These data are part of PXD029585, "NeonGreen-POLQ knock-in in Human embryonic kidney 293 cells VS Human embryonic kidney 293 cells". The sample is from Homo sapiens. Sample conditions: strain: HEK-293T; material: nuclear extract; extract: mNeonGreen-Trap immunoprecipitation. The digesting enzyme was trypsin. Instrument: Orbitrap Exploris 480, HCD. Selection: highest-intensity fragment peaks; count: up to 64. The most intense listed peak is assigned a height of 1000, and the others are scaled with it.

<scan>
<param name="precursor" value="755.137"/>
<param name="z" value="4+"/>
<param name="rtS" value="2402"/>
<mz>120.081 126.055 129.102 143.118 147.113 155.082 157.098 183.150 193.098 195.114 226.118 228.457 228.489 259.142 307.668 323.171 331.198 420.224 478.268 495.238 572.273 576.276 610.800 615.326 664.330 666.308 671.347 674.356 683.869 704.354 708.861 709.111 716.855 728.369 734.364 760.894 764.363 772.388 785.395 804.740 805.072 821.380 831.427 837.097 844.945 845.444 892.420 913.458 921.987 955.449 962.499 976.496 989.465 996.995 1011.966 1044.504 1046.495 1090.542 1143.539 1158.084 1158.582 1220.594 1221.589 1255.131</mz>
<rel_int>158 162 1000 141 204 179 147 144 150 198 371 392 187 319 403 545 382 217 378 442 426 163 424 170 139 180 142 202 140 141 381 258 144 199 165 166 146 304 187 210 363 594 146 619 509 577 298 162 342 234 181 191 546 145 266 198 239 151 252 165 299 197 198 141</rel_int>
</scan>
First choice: VSPPQPPPPQPPRKDQQPGPAGGGGDFPSK
Estimated probability: 90%
Molecular formula: C134H205N39O41 | Theoretical neutral mass: 3016.5155 Da | Explained intensity: 50% | Protein match: Isoform 5 of Splicing factor 1 (SF1, Q15637-5) | Location: 111-140 | Measured neutral mass: 3016.519 Da | Order taken from the database: V1-Q5, P8-Q10, P11-Q17, G23-D26, P28-S29
Identified fragments: 120.081 [imm(F)] | 129.102 [y1-H2O+] | 147.113 [y1+] | 157.098 [y3-H2O++] | 226.118 [int(GPA)] | 323.171 [int(PPQ)] | 331.198 [y3+] | 420.224 [int(PPQP)] | 478.268 [y4+] | 495.238 [y11++] | 572.273 [y13++] | 576.276 [y5-NH3+] | 764.363 [y8+] | 772.388 [y23+++] | 804.740 [y24+++] | 805.072 [y24+++ isotope] | 821.380 [y9+] | 837.097 [y25+++] | 892.420 [y10+] | 989.465 [y11+] | 996.995 [y20++] | 1046.495 [y12+] | 1143.539 [y13+] | 1158.084 [y23++] | 1158.582 [y23++ isotope] | 1255.131 [y25++]